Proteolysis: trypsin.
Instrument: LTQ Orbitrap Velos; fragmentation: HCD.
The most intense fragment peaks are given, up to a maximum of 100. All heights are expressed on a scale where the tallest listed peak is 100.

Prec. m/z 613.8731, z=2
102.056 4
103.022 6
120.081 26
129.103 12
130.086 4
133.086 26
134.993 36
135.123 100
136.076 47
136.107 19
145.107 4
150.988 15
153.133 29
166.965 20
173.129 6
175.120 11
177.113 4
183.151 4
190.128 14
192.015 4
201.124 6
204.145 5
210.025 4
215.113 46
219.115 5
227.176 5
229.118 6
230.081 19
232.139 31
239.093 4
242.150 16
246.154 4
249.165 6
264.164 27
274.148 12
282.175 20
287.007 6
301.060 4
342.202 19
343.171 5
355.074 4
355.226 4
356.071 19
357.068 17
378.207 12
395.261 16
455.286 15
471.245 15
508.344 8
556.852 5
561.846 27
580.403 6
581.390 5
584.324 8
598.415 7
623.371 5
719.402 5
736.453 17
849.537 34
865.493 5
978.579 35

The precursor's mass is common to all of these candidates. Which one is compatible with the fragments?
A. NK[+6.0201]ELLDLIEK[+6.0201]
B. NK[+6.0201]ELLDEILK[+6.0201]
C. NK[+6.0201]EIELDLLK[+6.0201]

Candidate A. Compare the matched b and y ions: 12 for A, 10 for B and 7 for C.

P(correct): 0.99
Marked peaks: 135.12 -> y1-H2O, 978.58 -> y8, 849.54 -> y7, 232.14 -> b2-NH3, 153.13 -> y1, 264.16 -> y2-H2O, 282.18 -> y2, 342.20 -> internal LLD, 136.11 -> y1-NH3, 736.45 -> y6, 395.26 -> y3, 471.25 -> internal ELLD, 455.29 -> internal LLDL, 378.21 -> b3, 508.34 -> y4, 249.17 -> b2, 719.40 -> b6, 623.37 -> y5, 556.85 -> y9²⁺, 102.06 -> immonium E